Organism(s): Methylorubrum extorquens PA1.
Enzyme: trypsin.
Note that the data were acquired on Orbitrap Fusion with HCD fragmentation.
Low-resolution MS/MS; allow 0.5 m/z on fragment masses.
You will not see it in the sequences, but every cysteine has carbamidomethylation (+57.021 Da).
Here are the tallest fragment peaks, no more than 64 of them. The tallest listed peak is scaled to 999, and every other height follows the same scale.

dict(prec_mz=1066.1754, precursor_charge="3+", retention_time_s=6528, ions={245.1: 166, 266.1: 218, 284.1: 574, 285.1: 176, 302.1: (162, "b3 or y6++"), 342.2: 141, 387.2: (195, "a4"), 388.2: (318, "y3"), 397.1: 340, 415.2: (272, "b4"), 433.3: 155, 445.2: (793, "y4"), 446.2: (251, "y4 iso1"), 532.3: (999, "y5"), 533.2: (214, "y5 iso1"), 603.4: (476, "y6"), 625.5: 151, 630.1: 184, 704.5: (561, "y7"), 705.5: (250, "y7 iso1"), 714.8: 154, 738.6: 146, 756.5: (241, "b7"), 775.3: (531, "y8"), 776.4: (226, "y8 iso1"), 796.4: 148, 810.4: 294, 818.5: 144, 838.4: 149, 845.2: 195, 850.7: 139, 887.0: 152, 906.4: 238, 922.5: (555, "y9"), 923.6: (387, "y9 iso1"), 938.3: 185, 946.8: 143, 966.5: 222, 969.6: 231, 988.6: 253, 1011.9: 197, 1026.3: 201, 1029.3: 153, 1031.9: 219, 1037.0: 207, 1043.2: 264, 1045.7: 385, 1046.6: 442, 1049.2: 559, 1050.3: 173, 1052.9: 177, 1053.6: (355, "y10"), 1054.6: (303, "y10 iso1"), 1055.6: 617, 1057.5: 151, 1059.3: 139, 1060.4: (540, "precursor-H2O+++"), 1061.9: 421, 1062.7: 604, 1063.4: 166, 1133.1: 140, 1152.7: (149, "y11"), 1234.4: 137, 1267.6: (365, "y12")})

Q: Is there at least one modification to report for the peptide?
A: None.

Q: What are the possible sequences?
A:
- ISTIMPLPEDETSWDTLDVMFATASGNVR [99%]

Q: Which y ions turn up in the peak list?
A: y3, y4, y5, y6, y7, y8, y9, y10, y11 and y12.